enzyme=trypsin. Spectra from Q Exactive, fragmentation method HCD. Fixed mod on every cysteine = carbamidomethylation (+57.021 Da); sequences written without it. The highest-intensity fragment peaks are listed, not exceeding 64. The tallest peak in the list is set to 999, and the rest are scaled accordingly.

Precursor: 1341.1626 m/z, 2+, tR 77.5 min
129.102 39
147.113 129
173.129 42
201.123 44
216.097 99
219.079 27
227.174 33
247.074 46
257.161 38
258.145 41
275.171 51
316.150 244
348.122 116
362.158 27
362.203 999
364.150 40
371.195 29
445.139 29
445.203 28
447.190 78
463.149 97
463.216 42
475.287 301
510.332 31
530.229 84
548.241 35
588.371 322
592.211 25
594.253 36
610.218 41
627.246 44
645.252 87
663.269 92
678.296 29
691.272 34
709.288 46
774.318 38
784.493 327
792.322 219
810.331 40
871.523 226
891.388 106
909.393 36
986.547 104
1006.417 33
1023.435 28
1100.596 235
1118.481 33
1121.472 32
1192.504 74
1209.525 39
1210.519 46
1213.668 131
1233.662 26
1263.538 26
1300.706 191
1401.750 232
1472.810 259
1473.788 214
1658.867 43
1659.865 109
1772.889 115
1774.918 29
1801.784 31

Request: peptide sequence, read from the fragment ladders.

Since the precursor at m/z 1341.1626 has charge 2+, its neutral mass is 2680.311 Da.

Take water plus a proton (19.018) as the start and read the y series from the C-terminus:
y1 147.113: +128.095 = K
y2 275.171: +128.058 = Q
y3 362.203: +87.032 = S
y4 475.287: +113.084 = L/I
y5 588.371: +113.084 = L/I
y7 784.493: +196.122 = a gap consistent with P + V
y8 871.523: +87.030 = S
y9 986.547: +115.024 = D
y10 1100.596: +114.049 = N
y11 1213.668: +113.072 = L/I
y12 1300.706: +87.038 = S
y13 1401.750: +101.044 = T
y15 1658.867: +257.117 = a gap consistent with A + W, or E + Q
Gap between the last y ion and the whole peptide (MH+): 1022.45 = a stretch that the mass alone does not identify

The b series is read from the N-terminus and starts from a proton (1.007):
b2 201.123: +200.116 = a gap consistent with L/I + S, or T + V
b3 316.150: +115.027 = D
b4 447.190: +131.040 = M
b5 548.241: +101.051 = T
b6 663.269: +115.028 = D
b7 810.331: +147.062 = F
b8 909.393: +99.062 = V
b9 1023.435: +114.042 = N
b10 1209.525: +186.090 = W

From b 1209.525, y 1401.750 and the neutral mass: 71.05 = A

Reading, N- to C-terminus: (200.116 Da)DMTDFVNWATSLNDS(196.122 Da)LLSQK (unresolved stretches are given as masses). L is written for L/I.

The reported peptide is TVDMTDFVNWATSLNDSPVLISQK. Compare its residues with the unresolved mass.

200.116: TV, 200.116 by calculation
196.122: PV, 196.121 by calculation
Calculated mass 2680.305 Da; observed 2680.311 Da.

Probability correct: 99%
What each peak is:
362.203	y3
784.493	y7
588.371	y5
475.287	y4
1472.810	y14
316.150	b3
1100.596	y10
1401.750	y13
871.523	y8
792.322	b7-H2O
1300.706	y12
1213.668	y11
147.113	y1
348.122	int. DMT
1772.889	y16
891.388	b8-H2O
986.547	y9
216.097	int. SQ
463.149	int. DMTD
663.269	b6
645.252	b6-H2O
530.229	b5-H2O
447.190	b4
1192.504	b10-NH3
275.171	y2
247.074	int. DM
1210.519	b10 iso1
201.123	b2
1658.867	y15
463.216	int. TDFV
173.129	a2
258.145	y2-NH3
364.150	int. TDF
810.331	b7
1209.525	b10
129.102	y1-H2O
257.161	y2-H2O
909.393	b8
548.241	b5
227.174	int. LI
1006.417	b9-NH3
510.332	int. PVLIS
1023.435	b9
219.079	int. DM-CO
1263.538	b11-NH3